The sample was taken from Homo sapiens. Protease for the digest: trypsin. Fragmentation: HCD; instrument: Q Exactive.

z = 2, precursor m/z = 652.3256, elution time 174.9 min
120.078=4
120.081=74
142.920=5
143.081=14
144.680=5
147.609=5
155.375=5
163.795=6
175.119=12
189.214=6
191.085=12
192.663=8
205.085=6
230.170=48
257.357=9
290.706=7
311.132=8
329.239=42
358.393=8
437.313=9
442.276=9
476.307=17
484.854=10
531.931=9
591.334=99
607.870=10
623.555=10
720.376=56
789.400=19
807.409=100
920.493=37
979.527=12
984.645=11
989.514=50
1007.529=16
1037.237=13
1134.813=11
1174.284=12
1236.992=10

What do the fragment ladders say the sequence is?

The precursor sits at m/z 652.3256 with charge 2+, so the neutral mass is 1302.637 Da.

We read the b series from the N-terminus, starting from a proton (1.007):
b1 329.239: +328.232 = V with the terminal +229.16
b2 476.307: +147.068 = F
b3 591.334: +115.027 = D
b4 720.376: +129.042 = E
b5 807.409: +87.033 = S
b6 920.493: +113.084 = L/I
b7 1007.529: +87.036 = S
Delta (MH+ - H2O - last b): 278.10 = a gap (could be D + Y, or F + M, in either order)

Putting the steps together: [+229.1629]-VFDESLS<278.10>. This is not a full sequence. I and L are not distinguished.

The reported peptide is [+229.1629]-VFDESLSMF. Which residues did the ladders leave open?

278.10 = MF (calculated 278.109)
Whole peptide: calculated 1302.637 Da, measured 1302.637.

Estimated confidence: almost certain
Marked peaks:
mz,ion
329.239,b1+
476.307,b2+
591.334,b3+
720.376,b4+
807.409,b5+
920.493,b6+
1007.529,b7+
789.400,b5-H2O+
989.514,b7-H2O+
979.527,a7+
120.081,Imm-F
230.170,cleaved tag